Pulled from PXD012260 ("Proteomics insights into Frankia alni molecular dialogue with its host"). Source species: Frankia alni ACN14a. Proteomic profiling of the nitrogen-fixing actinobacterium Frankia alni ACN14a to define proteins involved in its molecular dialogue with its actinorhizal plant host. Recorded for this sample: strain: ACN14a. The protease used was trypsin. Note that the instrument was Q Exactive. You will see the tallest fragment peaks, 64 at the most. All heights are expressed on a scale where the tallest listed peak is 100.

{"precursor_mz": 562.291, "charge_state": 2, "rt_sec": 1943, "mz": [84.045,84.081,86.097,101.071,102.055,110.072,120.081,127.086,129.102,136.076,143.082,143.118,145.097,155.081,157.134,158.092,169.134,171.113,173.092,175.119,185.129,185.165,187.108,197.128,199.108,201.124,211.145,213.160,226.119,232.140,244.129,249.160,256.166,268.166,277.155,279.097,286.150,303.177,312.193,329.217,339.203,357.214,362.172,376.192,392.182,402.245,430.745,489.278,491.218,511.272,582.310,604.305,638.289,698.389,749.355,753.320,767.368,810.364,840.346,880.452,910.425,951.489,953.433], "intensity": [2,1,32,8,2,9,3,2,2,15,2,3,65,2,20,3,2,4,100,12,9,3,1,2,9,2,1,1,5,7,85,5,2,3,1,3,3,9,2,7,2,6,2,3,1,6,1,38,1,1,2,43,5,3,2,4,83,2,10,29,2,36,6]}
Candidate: TAALYDSVAGR (firm, 99%)
PTMs: none
Calculated mass: 1122.5669 Da
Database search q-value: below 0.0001
From protein: Glycosyl transferase (FRAAL4552, Q0RH39)
Location: 394-404
Neutral mass: 1122.567 Da
Order not fixed by the main ion series: T1-A2
What each peak is:
86.10 imm(L/I)
136.08 imm(Y)
143.08 int AA
143.12 int VA-CO
145.10 a(2)
155.08 b(2)-H2O
157.13 int AL-CO
158.09 y(1)-NH3
171.11 int VA
173.09 b(2)
175.12 y(1)
185.13 int AL
187.11 int SV
226.12 b(3)-H2O
232.14 y(2)
244.13 b(3)
249.16 int LY-CO
256.17 int AAL
277.16 int LY
279.10 int YD
286.15 y(3)-NH3
303.18 y(3)
329.22 a(4)
339.20 b(4)-H2O
357.21 b(4)
392.18 int LYD
402.25 y(4)
489.28 y(5)
604.31 y(6)
749.36 y(7)-H2O
767.37 y(7)
880.45 y(8)
951.49 y(9)
Probably co-isolated: TALSDFDSNR, 2+, precursor 563.26. Ions: y(3) 376.19, y(4) 491.22, y(5) 638.29, y(6) 753.32, y(7) 840.35, y(8) 953.43